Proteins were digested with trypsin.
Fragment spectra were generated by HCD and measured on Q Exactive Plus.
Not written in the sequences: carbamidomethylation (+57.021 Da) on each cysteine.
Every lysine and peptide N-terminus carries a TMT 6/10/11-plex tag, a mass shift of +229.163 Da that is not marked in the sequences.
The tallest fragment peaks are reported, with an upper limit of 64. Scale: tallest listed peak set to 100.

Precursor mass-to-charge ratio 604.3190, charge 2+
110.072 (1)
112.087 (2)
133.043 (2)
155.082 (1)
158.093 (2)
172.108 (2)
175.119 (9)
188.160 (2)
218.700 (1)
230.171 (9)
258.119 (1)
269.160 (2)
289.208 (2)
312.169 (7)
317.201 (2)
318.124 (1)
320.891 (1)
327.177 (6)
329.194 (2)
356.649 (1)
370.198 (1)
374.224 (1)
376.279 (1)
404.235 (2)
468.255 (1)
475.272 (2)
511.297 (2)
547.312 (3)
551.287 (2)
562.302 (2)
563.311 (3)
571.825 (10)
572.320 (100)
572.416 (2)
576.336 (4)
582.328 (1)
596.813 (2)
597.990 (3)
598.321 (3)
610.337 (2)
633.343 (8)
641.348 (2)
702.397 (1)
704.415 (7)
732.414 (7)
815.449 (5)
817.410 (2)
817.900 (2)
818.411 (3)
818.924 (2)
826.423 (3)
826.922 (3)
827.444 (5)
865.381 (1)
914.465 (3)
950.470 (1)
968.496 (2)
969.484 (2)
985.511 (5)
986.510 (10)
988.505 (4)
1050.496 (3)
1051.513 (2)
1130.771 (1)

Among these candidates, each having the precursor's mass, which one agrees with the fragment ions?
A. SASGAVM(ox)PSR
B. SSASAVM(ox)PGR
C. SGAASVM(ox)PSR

SSASAVM(ox)PGR, choice B.

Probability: 0.99
Labelled peaks: 572.320 [parent-CH4SO++], 175.119 [y1+], 230.171 [tag ion], 633.343 [b5+], 732.414 [b6+], 704.415 [a6+], 312.169 [y3-NH3+], 815.449 [b7-CH4SO+], 562.302 [b4+], 158.093 [y1-NH3+], 329.194 [y3+], 475.272 [b3+], 112.087 [Imm-R-NH3], 317.201 [b1+], 289.208 [a1+], 511.297 [y5-CH4SO+], 404.235 [b2+]